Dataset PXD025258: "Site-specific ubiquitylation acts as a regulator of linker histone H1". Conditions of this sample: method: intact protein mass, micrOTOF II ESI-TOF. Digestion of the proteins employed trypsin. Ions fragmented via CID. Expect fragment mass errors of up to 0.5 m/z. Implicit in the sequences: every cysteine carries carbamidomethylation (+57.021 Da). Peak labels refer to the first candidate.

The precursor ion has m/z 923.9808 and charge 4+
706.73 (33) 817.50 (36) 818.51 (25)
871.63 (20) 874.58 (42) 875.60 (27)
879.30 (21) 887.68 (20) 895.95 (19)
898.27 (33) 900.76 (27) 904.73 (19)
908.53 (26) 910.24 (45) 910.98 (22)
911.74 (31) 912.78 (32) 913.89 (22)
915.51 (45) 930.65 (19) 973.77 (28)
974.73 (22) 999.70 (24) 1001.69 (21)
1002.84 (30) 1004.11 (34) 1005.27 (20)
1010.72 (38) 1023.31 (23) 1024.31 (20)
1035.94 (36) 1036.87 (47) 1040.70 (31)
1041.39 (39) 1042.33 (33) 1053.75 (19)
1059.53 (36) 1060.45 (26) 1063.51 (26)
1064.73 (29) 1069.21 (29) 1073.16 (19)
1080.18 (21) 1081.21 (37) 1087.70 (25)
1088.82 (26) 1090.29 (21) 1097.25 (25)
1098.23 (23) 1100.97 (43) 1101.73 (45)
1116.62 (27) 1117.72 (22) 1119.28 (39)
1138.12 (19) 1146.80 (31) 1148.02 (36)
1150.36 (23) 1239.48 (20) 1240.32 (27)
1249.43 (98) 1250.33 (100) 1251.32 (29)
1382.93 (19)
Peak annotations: 817.50 [y7], 930.65 [y8], 1001.69 [y9], 1116.62 [y10], 887.68 [y17++], 973.77 [y19++], 1023.31 [y20++], 1087.70 [y21++], 1059.53 [b8], 1382.93 [b11], 874.58 [b14++], 910.24 [b15++], 1146.80 [b20++], 898.27 [b24+++], 1060.45 [b8 isotope], 1117.72 [y10 isotope]
Peptide call: RNHSHLWKPLLHEVATGSLDEGVDALSYLAHAR (0.99)
Modifications: none
Mass error: -0.8 ppm
Intensity explained: 23%
Bonds covered: 12 of 32
Observed mass: 3691.894 Da
Residues whose order the peaks leave open: R1-K8, P9-L11, G17-D20, E21-V23, S27-R33